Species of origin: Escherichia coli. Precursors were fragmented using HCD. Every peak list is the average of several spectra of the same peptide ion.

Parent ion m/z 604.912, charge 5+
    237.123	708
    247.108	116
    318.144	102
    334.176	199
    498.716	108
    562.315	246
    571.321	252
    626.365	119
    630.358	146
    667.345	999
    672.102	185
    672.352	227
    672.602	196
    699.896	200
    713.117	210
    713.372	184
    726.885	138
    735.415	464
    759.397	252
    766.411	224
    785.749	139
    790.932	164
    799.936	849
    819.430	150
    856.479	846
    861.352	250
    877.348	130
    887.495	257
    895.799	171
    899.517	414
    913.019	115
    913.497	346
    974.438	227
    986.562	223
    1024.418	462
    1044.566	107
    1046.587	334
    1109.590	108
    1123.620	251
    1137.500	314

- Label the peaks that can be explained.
  - 630.358: y6
- 759.397: y7
- 887.495: y8
- 986.562: y9
- 1123.620: y10
- 562.315: y10^2
- 626.365: y11^2
- 699.896: y12^2
- 735.415: y13^2
- 799.936: y14^2
- 856.479: y15^2
- 571.321: y15^3
- 913.019: y16^2
- 1109.590: y19^2
- 785.749: y20^3
- 819.430: y21^3
- 895.799: y23^3
- 790.932: y14-H2O^2
- 318.144: b3-H2O

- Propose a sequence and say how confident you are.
  ATYTQTHMDFIIEAFKHVKENAANIK
Reliability: firm

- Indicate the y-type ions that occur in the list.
  y6, y7, y8, y9, y10, y11, y12, y13, y14, y15, y16, y19, y20, y21 and y23.

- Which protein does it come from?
  Tryptophanase (tnaA, P0A853), residues 425 to 450.

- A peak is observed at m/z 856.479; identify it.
  The ion observed at m/z 856.479 is y15^2. It represents the last 15 residues (IEAFKHVKENAANIK), charge 2+.